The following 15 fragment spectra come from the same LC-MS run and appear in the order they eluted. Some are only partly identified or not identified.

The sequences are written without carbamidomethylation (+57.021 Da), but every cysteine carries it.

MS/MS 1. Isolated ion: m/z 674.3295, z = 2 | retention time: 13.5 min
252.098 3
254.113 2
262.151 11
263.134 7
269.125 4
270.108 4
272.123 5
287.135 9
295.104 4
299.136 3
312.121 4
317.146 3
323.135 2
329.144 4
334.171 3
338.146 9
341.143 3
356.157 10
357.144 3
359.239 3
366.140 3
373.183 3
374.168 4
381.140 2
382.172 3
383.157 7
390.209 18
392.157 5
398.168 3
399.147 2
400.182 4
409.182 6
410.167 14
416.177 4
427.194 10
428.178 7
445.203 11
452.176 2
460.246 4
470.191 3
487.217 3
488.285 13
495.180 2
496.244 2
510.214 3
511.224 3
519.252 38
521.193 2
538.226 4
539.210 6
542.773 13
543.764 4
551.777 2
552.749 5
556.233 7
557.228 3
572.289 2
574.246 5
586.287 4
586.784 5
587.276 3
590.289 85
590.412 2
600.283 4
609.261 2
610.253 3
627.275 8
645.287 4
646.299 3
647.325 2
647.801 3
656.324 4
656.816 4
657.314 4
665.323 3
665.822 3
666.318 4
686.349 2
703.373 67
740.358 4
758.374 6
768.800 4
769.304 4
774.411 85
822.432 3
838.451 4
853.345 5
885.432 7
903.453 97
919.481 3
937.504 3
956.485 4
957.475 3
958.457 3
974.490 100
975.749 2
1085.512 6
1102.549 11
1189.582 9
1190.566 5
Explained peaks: [(262.151, "y2"), (390.209, "y3"), (519.252, "y4"), (590.289, "y5"), (703.373, "y6"), (774.411, "y7"), (903.453, "y8"), (974.490, "y9"), (1102.549, "y10"), (551.777, "y10^2"), (1189.582, "y11"), (374.168, "b4"), (445.203, "b5"), (574.246, "b6"), (645.287, "b7"), (758.374, "b8"), (958.457, "b10"), (373.183, "y3-NH3"), (686.349, "y6-NH3"), (956.485, "y9-H2O"), (1085.512, "y10-NH3"), (542.773, "y10-H2O^2"), (586.287, "y11-H2O^2"), (586.784, "y11-NH3^2"), (356.157, "b4-H2O"), (357.144, "b4-NH3"), (427.194, "b5-H2O"), (428.178, "b5-NH3"), (556.233, "b6-H2O"), (627.275, "b7-H2O"), (740.358, "b8-H2O"), (665.323, "precursor-H2O^2"), (254.113, "internal AEA-H2O"), (269.125, "internal SQA-H2O"), (272.123, "internal AEA"), (287.135, "internal SQA"), (299.136, "internal TSQ-H2O"), (317.146, "internal TSQ"), (329.144, "internal QAE"), (400.182, "internal QAEA"), (416.177, "internal SQAE"), (665.822, "precursor-H2O^2 13C")]
Suggested sequence: GTSQAEALAEQSR 99%
Mods: none
Elemental formula: C53H90N18O23
Matched intensity: 75%
Source protein: Chemotaxis MotB protein (MXAN_7037, Q1CWS3)
Location: 39-51

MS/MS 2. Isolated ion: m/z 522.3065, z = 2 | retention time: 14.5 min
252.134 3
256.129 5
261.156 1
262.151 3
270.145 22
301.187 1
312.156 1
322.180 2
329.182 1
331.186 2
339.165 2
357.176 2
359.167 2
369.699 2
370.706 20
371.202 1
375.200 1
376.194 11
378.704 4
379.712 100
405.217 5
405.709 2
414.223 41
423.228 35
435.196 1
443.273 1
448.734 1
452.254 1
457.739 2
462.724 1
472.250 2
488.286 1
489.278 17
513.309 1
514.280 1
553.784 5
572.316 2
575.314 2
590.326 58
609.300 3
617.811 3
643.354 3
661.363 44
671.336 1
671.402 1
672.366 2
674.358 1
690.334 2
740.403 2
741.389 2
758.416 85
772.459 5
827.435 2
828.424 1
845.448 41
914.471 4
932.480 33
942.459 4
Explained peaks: [(301.187, "y3"), (671.402, "y6"), (772.459, "y7"), (443.273, "y8^2"), (513.309, "precursor-H2O^2")]
Suggested sequence: TGLTELKGPK 90%
Mods: none
Elemental formula: C46H82N12O15
Matched intensity: 2%
Source protein: Uncharacterized protein (MXAN_2433, Q1D9M0)
Location: 52-61
Probably mixed in: LSSPATLNSR (2+, m/z 523.29): y2 262.151, y3 376.194, y4 489.278, y5 590.326, y6 661.363, y7 758.416, y8 845.448, y9 932.480

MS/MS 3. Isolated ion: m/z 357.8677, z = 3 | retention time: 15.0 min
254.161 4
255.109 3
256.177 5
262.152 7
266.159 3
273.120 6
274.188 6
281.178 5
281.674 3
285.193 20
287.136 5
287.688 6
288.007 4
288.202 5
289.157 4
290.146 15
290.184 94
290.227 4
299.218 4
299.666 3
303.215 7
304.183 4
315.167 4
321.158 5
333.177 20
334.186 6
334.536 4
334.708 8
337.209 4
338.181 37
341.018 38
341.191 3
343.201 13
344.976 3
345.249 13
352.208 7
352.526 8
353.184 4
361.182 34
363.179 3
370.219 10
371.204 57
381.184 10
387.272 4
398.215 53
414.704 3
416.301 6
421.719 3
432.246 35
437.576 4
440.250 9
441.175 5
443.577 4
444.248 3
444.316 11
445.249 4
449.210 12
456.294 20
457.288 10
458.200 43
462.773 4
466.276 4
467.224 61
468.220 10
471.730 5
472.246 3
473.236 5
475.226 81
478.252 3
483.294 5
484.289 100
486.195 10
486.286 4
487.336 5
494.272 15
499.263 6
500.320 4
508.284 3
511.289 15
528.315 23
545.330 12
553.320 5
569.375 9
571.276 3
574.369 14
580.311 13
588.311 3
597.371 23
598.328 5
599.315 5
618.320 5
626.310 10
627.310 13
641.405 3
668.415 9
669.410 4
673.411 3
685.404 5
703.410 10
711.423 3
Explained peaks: [(290.146, "y2"), (361.182, "y3"), (475.226, "y4"), (588.311, "y5"), (256.177, "b2"), (371.204, "b3"), (484.289, "b4"), (597.371, "b5"), (273.120, "y2-NH3"), (458.200, "y4-NH3"), (478.252, "y8-NH3^2"), (466.276, "b4-H2O"), (290.184, "b5-H2O^2"), (456.294, "a4"), (569.375, "a5")]
Suggested sequence: VRDLLNADR 99%
Mods: none
Elemental formula: C44H78N16O15
Matched intensity: 39%
Source protein: Adenylosuccinate synthetase (purA, Q1D936)
Location: 149-157
Probably mixed in: RPSGPMVVVK (3+, m/z 357.21): b2 254.161, b3 341.191, y3 345.249, b4 398.215, y4 444.316, b6 626.310

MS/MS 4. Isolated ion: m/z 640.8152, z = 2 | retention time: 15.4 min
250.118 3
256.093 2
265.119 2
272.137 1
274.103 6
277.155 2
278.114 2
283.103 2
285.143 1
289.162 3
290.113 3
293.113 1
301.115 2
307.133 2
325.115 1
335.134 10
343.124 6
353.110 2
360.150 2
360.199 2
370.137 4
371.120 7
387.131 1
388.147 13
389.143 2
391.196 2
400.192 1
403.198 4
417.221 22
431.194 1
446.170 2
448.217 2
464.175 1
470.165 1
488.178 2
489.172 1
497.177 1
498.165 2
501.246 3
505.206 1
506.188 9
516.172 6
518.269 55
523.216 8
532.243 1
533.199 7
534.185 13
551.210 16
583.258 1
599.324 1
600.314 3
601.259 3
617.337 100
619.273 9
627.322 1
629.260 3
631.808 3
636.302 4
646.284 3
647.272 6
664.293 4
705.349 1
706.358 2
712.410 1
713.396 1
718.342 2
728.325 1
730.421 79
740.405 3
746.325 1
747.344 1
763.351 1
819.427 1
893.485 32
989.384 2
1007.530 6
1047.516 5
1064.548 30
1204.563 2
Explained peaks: [(289.162, "y2"), (360.199, "y3"), (417.221, "y4"), (518.269, "y5"), (617.337, "y6"), (730.421, "y7"), (893.485, "y8"), (1007.530, "y9"), (1064.548, "y10"), (274.103, "b3"), (388.147, "b4"), (551.210, "b5"), (664.293, "b6"), (272.137, "y2-NH3"), (400.192, "y4-NH3"), (501.246, "y5-NH3"), (599.324, "y6-H2O"), (600.314, "y6-NH3"), (712.410, "y7-H2O"), (713.396, "y7-NH3"), (1047.516, "y10-NH3"), (256.093, "b3-H2O"), (370.137, "b4-H2O"), (371.120, "b4-NH3"), (533.199, "b5-H2O"), (534.185, "b5-NH3"), (646.284, "b6-H2O"), (647.272, "b6-NH3"), (360.150, "a4"), (523.216, "a5"), (636.302, "a6"), (631.808, "precursor-H2O^2"), (250.118, "internal NY-CO"), (277.155, "internal YI"), (278.114, "internal NY"), (283.103, "internal EGN-H2O"), (301.115, "internal EGN"), (335.134, "internal GNY"), (391.196, "internal NYI"), (448.217, "internal GNYI"), (464.175, "internal EGNY")]
Suggested sequence: SEGNYIVTGANR 99%
Mods: none
Elemental formula: C53H85N17O20
Matched intensity: 84%
Source protein: Uncharacterized protein (MXAN_4860, Q1D2V4)
Location: 274-285

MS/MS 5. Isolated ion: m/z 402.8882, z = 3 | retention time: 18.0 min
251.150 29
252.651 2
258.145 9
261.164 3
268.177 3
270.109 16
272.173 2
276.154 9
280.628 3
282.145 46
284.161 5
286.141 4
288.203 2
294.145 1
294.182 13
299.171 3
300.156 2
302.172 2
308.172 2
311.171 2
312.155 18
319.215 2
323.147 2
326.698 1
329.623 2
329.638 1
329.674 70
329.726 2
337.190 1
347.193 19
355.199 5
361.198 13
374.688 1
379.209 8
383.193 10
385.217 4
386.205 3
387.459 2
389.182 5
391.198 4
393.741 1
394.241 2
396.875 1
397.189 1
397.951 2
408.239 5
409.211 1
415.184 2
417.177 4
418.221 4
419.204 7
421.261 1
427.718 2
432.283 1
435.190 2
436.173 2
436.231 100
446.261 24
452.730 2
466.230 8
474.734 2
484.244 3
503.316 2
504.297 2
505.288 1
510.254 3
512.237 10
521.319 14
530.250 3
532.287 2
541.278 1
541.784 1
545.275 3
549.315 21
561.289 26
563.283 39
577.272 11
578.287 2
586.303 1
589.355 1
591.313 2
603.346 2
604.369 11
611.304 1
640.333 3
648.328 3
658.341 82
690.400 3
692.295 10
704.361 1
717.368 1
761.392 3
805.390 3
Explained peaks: [(276.154, "y2"), (347.193, "y3"), (446.261, "y4"), (561.289, "y5"), (658.341, "y6"), (329.674, "y6^2"), (251.150, "b2"), (379.209, "b3"), (436.231, "b4"), (549.315, "b5"), (761.392, "b7"), (258.145, "y2-H2O"), (640.333, "y6-H2O"), (361.198, "b3-H2O"), (418.221, "b4-H2O"), (419.204, "b4-NH3"), (532.287, "b5-NH3"), (408.239, "a4"), (521.319, "a5"), (282.145, "internal VAE-H2O"), (286.141, "internal DVA"), (299.171, "internal LQG"), (300.156, "internal VAE"), (312.155, "internal PDV"), (383.193, "internal GLPD"), (415.184, "internal DVAE"), (512.237, "internal PDVAE")]
Suggested sequence: HLQGLPDVAEK 99%
Mods: none
Elemental formula: C53H87N15O17
Matched intensity: 70%
Source protein: Uncharacterized protein (MXAN_5088, Q1D281)
Location: 32-42

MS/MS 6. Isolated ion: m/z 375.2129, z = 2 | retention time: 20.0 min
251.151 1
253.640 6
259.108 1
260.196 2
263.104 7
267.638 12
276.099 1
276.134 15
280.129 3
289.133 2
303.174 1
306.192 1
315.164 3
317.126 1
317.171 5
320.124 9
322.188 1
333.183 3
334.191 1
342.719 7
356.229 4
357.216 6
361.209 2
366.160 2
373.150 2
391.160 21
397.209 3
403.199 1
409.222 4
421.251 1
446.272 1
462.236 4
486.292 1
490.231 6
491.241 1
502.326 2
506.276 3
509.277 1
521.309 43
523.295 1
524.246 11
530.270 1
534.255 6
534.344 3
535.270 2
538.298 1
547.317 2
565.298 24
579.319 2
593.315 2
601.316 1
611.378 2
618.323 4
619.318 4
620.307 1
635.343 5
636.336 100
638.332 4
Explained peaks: [(361.209, "y3"), (565.298, "y5"), (636.336, "y6"), (491.241, "y4-NH3"), (618.323, "y6-H2O"), (619.318, "y6-NH3"), (276.134, "internal AGF"), (320.124, "internal GFD"), (391.160, "internal AGFD")]
Suggested sequence: LAGFDVK 75%

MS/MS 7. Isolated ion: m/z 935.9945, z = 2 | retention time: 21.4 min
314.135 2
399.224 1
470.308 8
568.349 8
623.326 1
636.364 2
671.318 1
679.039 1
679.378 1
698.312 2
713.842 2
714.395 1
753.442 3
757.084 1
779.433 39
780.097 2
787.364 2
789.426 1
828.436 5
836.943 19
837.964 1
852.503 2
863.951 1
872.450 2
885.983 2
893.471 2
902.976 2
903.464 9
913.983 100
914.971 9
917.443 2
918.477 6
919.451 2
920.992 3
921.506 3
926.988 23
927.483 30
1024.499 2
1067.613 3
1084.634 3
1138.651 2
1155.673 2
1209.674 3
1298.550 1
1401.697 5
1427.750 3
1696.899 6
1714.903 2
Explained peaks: [(470.308, "y4"), (1084.634, "y10"), (1155.673, "y11"), (679.378, "y13^2"), (779.433, "y15^2"), (836.943, "y16^2"), (314.135, "b3"), (787.364, "b8"), (1401.697, "b14"), (1696.899, "b17"), (753.442, "y7-NH3"), (852.503, "y8-NH3"), (1067.613, "y10-NH3"), (1138.651, "y11-NH3"), (1209.674, "y12-NH3"), (1427.750, "y14-NH3"), (828.436, "y16-NH3^2"), (698.312, "b7-H2O"), (926.988, "precursor-H2O^2"), (927.483, "precursor-NH3^2")]
Suggested sequence: TPDISMAASQVSGRPVVR 90%
Mods: none
Elemental formula: C78H135N25O26S
Matched intensity: 49%
Source protein: Cytidylate kinase (cmk, Q1D557)
Location: 93-110

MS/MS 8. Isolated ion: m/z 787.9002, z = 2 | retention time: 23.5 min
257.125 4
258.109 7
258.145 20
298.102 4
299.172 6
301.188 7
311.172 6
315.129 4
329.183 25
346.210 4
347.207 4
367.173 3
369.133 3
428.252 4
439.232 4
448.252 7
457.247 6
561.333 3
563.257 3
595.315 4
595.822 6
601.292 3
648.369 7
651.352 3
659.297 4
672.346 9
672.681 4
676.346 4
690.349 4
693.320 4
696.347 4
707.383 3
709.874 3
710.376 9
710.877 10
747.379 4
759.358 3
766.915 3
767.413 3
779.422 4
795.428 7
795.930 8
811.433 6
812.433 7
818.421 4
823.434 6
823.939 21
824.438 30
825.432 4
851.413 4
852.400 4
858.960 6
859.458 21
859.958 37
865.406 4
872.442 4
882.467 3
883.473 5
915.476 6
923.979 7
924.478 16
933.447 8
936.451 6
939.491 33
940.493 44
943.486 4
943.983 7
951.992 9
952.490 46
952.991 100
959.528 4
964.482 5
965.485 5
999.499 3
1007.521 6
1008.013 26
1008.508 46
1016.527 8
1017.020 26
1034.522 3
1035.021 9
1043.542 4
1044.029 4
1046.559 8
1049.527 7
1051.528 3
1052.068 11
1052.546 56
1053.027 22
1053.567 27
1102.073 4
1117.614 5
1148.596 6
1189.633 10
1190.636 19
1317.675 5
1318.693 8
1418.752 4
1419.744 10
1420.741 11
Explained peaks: [(561.333, "y5"), (959.528, "y9"), (1046.559, "y10"), (1117.614, "y11"), (1317.675, "y13"), (258.109, "b3")]
Suggested sequence: AGEAEASGVELVSEVK 90%
Mods: none
Elemental formula: C66H111N17O27
Matched intensity: 3%
Source protein: Lipoprotein (MXAN_2423, Q1D9N0)
Location: 156-171
Probably mixed in: VASAVVIATAGTGAEMK (2+, m/z 788.42): b3 258.145, b4 329.183, b5 428.252, y7 693.320, y9 865.406, y11 1049.527, y12 1148.596, y14 1318.693

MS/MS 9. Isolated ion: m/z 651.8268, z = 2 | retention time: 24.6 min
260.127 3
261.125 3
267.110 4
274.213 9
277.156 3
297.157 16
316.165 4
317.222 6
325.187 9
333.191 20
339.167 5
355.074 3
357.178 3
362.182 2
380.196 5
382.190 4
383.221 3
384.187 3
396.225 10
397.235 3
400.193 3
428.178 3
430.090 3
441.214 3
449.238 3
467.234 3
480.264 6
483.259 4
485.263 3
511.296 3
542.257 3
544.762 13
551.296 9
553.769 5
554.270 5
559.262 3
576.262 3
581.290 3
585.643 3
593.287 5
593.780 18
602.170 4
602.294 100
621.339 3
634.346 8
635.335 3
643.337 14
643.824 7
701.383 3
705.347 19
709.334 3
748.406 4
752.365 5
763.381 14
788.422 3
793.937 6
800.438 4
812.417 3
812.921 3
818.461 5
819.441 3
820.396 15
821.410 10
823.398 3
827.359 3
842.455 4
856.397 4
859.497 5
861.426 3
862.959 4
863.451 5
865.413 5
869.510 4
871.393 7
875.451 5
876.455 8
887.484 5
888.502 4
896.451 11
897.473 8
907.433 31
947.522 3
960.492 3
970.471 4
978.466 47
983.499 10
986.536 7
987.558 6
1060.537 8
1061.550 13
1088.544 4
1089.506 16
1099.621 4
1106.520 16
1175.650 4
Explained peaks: [(333.191, "y2"), (480.264, "y3"), (551.296, "y4"), (763.381, "y6"), (382.190, "y6^2"), (820.396, "y7"), (907.433, "y8"), (978.466, "y9"), (1106.520, "y10"), (553.769, "y10^2"), (602.294, "y11^2"), (325.187, "b3"), (396.225, "b4"), (483.259, "b5"), (752.365, "b8"), (823.398, "b9"), (970.471, "b10"), (316.165, "y2-NH3"), (1089.506, "y10-NH3"), (544.762, "y10-H2O^2"), (593.287, "y11-H2O^2"), (593.780, "y11-NH3^2"), (297.157, "internal PQA"), (384.187, "internal PQAS"), (554.270, "y10^2 13C")]
Suggested sequence: VPQASGPDAFWK 99%
Mods: none
Elemental formula: C61H87N15O17
Matched intensity: 53%
Source protein: Polyketide synthase (MXAN_4527, Q1D3S8)
Location: 3375-3386
Probably mixed in: KLNEIAMSVIGK (2+, m/z 651.88): y3 317.222, b7 800.438, y9 947.522, b9 986.536, b10 1099.621

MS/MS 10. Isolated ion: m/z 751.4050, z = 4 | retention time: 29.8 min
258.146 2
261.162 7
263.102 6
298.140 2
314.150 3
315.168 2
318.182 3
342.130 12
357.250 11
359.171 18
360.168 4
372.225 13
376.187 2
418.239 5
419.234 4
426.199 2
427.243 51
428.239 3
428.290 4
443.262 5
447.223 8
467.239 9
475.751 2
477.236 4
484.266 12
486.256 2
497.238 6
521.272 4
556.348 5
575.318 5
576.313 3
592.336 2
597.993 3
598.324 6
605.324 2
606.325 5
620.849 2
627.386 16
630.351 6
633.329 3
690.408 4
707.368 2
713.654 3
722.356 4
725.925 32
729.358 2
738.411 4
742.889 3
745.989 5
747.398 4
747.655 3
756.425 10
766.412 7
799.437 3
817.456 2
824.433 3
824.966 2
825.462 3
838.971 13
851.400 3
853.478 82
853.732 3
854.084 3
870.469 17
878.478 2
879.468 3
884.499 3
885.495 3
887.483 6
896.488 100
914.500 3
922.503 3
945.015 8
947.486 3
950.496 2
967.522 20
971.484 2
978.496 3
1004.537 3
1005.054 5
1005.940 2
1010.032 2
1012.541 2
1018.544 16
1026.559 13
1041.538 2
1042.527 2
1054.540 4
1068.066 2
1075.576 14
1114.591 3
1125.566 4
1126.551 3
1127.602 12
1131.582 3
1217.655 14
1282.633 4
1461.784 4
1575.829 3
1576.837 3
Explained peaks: [(357.250, "y3"), (428.290, "y4"), (556.348, "y5"), (627.386, "y6"), (756.425, "y7"), (853.478, "y8"), (427.243, "y8^2"), (967.522, "y9"), (484.266, "y9^2"), (1114.591, "y10"), (606.325, "y11^2"), (261.162, "b2"), (318.182, "b3"), (447.223, "b4"), (575.318, "b5"), (914.500, "b8"), (690.408, "b12^2"), (725.925, "b13^2"), (838.971, "b15^2"), (896.488, "b16^2"), (597.993, "b16^3"), (945.015, "b17^2"), (630.351, "b17^3"), (1018.544, "b18^2"), (1075.576, "b19^2"), (738.411, "y7-H2O"), (418.239, "y8-H2O^2"), (950.496, "y9-NH3"), (475.751, "y9-NH3^2"), (887.483, "b16-H2O^2"), (1010.032, "b18-NH3^2"), (258.146, "internal EK"), (298.140, "internal APE"), (315.168, "internal GEK"), (342.130, "internal PED"), (359.171, "internal PFN"), (426.199, "internal PEAQ"), (497.238, "internal PEAQA")]
Suggested sequence: FLGEKPIEIRPVAPEDPFNPEAQAPIK 99%
Mods: none
Elemental formula: C139H216N34O40
Matched intensity: 66%
Source protein: Acyl-CoA thioesterase 2 (tesB, Q1D5R3)
Location: 152-178
Probably mixed in: FDITGVAQDLAPQK (2+, m/z 751.90): b2 263.102, y3 372.225, b3 376.187, y4 443.262, b4 477.236, b6 633.329, y7 799.437, y8 870.469, y10 1026.559, y11 1127.602

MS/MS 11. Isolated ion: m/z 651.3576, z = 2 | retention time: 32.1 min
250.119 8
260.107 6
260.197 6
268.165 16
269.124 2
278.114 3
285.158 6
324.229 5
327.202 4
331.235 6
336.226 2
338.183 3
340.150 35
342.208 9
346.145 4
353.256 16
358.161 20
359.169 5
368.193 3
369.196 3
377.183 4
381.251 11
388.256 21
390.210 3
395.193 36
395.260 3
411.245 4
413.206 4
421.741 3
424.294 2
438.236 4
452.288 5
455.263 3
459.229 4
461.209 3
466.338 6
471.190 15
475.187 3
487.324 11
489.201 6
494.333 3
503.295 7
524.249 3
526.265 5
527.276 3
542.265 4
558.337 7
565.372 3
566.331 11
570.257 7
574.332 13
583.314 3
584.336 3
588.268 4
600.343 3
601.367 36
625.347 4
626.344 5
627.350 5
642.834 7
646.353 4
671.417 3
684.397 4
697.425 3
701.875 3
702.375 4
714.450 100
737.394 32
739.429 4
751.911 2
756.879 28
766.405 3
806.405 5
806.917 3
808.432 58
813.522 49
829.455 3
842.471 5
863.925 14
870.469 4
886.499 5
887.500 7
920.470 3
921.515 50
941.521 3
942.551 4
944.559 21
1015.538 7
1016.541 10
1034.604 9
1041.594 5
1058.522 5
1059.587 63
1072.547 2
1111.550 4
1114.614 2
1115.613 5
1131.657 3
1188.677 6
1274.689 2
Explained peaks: [(260.197, "y2"), (331.235, "y3"), (388.256, "y4"), (487.324, "y5"), (601.367, "y6"), (714.450, "y7"), (813.522, "y8"), (944.559, "y9"), (1059.587, "y10"), (358.161, "b3"), (489.201, "b4"), (588.268, "b5"), (584.336, "y6-NH3"), (697.425, "y7-NH3"), (340.150, "b3-H2O"), (471.190, "b4-H2O"), (570.257, "b5-H2O"), (461.209, "a4"), (327.202, "internal VLN"), (346.145, "internal DMV"), (459.229, "internal IDMV")]
Suggested sequence: EIDMVLNVGALK 99%
Mods: none
Elemental formula: C57H100N14O18S
Matched intensity: 42%
Source protein: Deoxyribose-phosphate aldolase (deoC, Q1D0G6)
Location: 94-105

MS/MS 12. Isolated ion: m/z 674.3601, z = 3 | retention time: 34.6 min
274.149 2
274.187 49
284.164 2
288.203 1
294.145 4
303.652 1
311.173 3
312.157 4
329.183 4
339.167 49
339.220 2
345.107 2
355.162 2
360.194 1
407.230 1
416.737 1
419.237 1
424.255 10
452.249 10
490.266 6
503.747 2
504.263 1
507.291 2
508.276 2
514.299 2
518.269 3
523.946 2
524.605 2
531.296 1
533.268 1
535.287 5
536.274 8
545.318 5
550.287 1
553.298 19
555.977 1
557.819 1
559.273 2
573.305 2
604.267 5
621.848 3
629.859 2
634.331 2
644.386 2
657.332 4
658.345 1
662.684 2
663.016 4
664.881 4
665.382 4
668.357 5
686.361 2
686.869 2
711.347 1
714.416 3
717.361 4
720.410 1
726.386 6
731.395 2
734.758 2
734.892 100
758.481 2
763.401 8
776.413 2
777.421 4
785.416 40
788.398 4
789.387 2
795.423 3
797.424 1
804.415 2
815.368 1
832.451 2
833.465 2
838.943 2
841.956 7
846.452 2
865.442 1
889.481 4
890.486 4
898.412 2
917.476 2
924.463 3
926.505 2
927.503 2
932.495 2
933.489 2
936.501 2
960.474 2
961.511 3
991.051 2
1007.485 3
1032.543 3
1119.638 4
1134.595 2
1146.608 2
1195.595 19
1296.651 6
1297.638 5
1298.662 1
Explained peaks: [(274.187, "y2"), (545.318, "y4"), (557.819, "y9^2"), (621.848, "y10^2"), (686.361, "y11^2"), (734.892, "y12^2"), (785.416, "y13^2"), (841.956, "y14^2"), (339.167, "b3"), (452.249, "b4"), (553.298, "b5"), (776.413, "y13-H2O^2"), (535.287, "b5-H2O"), (536.274, "b5-NH3"), (865.442, "b15-H2O^2"), (311.173, "a3"), (424.255, "a4"), (668.357, "precursor-H2O^3"), (329.183, "internal NLT"), (355.162, "internal PEQ"), (686.869, "y11^2 13C")]
Suggested sequence: (pyro)-QLNLTPEQLEVLDRDVR 99%
Mods: cyclisation to pyroglutamate on the N-terminus
Elemental formula: C87H145N25O30
Matched intensity: 61%

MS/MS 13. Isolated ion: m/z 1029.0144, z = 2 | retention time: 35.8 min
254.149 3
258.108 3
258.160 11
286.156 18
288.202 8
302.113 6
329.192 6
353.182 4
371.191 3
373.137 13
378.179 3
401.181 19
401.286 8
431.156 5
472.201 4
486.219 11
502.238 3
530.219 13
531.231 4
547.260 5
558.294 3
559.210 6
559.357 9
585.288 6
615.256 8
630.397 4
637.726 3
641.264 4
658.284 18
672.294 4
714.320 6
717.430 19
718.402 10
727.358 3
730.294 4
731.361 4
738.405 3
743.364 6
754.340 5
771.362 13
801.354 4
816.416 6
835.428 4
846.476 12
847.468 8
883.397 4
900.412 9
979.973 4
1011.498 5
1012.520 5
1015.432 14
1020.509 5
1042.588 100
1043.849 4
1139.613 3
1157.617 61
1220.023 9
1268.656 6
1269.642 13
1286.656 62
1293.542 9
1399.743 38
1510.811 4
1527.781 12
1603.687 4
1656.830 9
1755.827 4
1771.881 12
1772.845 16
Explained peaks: [(288.202, "y2"), (401.286, "y3"), (559.357, "y5"), (630.397, "y6"), (717.430, "y7"), (846.476, "y8"), (1042.588, "y10"), (1157.617, "y11"), (1286.656, "y12"), (1399.743, "y13"), (1527.781, "y14"), (1656.830, "y15"), (1771.881, "y16"), (286.156, "b2"), (401.181, "b3"), (530.219, "b4"), (658.284, "b5"), (771.362, "b6"), (900.412, "b7"), (1015.432, "b8"), (1139.613, "y11-H2O"), (1268.656, "y12-H2O"), (1269.642, "y12-NH3"), (641.264, "b5-NH3"), (754.340, "b6-NH3"), (883.397, "b7-NH3"), (258.160, "a2"), (1020.509, "precursor-NH3^2"), (258.108, "internal EQ"), (302.113, "internal WD"), (353.182, "internal EQL-H2O"), (371.191, "internal EQL"), (373.137, "internal DEQ"), (431.156, "internal WDE"), (486.219, "internal DEQL"), (559.210, "internal WDEQ")]
Suggested sequence: VWDEQLEDPVESASALLR 99%
Mods: none
Elemental formula: C90H141N23O32
Matched intensity: 76%
Source protein: Adventurous gliding motility protein AgmK (agmK, Q1D2V1)
Location: 2679-2696

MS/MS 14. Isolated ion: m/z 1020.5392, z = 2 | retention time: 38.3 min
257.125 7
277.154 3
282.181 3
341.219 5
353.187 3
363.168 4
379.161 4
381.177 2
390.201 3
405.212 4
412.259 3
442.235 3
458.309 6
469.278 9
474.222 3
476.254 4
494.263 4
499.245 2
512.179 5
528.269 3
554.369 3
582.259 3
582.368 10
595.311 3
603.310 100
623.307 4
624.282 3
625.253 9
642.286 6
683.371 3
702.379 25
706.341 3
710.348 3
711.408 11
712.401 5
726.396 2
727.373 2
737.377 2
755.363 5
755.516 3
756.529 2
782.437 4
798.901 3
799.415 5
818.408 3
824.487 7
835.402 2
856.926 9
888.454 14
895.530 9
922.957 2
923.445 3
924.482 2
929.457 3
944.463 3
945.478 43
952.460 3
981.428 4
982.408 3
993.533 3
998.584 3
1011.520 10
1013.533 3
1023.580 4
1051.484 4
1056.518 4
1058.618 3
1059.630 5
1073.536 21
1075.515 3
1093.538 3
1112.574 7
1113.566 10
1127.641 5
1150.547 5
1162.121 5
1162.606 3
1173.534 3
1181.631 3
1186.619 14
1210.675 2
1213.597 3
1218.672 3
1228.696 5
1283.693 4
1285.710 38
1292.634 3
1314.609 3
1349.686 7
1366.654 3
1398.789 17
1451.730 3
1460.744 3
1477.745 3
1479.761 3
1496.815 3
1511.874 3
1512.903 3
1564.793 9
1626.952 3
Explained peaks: [(458.309, "y4"), (755.516, "y7"), (998.584, "y9"), (1127.641, "y10"), (1228.696, "y11"), (1285.710, "y12"), (1398.789, "y13"), (1511.874, "y14"), (642.286, "b7"), (755.363, "b8"), (554.369, "y5-NH3"), (1210.675, "y11-H2O"), (512.179, "b6-NH3"), (624.282, "b7-H2O"), (625.253, "b7-NH3"), (727.373, "a8"), (1011.520, "precursor-H2O^2")]
Suggested sequence: GDGGQNLIGTEQDALLGLIR 90%
Mods: none
Elemental formula: C86H146N26O31
Matched intensity: 19%
Source protein: PIG-L family deacetylase (MXAN_6192, Q1CZ50)
Location: 101-120

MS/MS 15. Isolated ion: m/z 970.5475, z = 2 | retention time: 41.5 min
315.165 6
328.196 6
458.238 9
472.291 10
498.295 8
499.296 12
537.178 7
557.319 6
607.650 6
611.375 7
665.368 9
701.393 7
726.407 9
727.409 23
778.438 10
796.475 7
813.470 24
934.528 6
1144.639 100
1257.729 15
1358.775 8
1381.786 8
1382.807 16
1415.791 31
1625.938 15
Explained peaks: [(472.291, "y4"), (1144.639, "y10"), (1257.729, "y11"), (1358.775, "y12"), (1415.791, "y13"), (1625.938, "y15"), (813.470, "y15^2"), (315.165, "b4"), (665.368, "b8-H2O"), (778.438, "b9-H2O")]
Suggested sequence: VAGSPIGTIPIDSLFSPIR 90%
Mods: none
Elemental formula: C89H146N22O26
Matched intensity: 62%
Source protein: DNA-directed RNA polymerase subunit alpha (rpoA, Q1D748)
Location: 166-184

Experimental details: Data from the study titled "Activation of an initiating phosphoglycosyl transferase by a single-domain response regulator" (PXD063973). organism=Myxococcus xanthus DK 1622. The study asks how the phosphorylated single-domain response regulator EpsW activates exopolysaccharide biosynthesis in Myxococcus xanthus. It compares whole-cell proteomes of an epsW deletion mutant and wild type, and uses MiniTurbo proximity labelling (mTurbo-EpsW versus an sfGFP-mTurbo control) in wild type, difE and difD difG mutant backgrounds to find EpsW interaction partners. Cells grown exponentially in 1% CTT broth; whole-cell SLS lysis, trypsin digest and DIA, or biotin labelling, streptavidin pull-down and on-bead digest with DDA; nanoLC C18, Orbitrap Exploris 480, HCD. The sample: strain: DK1622 background; material: cells. The protease here was trypsin. Acquisition: HCD on Orbitrap Exploris 480.